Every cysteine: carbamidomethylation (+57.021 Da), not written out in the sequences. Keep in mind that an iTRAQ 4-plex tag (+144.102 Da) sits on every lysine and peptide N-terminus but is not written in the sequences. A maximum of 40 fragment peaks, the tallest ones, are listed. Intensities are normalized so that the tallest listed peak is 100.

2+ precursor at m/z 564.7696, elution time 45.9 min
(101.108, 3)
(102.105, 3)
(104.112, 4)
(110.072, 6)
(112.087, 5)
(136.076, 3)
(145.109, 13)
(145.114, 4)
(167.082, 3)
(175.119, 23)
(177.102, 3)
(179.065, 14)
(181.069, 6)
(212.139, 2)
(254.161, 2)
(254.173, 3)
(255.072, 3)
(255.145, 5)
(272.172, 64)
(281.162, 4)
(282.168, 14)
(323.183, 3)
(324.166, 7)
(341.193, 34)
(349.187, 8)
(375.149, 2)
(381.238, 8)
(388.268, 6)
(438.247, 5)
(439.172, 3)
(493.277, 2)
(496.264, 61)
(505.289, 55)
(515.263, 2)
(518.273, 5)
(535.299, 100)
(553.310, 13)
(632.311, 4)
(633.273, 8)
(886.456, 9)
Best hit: HVDPPS[Phospho]PR
Estimated probability: 0.99
Precursor error: -0.0 ppm; Explained intensity: 68%; Cleavages seen: 6 of 7; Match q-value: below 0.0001; Protein match: Spermatogenesis-associated protein 6 (Spata6, Q3U6K5); Stretches of unproven order: none
Matched peaks: y1 (175.119), y2 (272.172), y3 (439.172), y5 (633.273), b1 (282.168), b2 (381.238), b3 (496.264), y2-H2O (254.161), y2-NH3 (255.145), y3-H3PO4 (341.193), y4-H3PO4 (438.247), y5-H3PO4 (535.299), a1 (254.173), immonium H (110.072), immonium R-NH3 (112.087), cleaved tag (145.109)

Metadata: The sample was prepared from Mus musculus. Recorded for this sample: material: primary astrocytes; extract: singly phosphorylated peptides; fraction: 2. Cleavage enzyme: trypsin. Acquired on Q Exactive.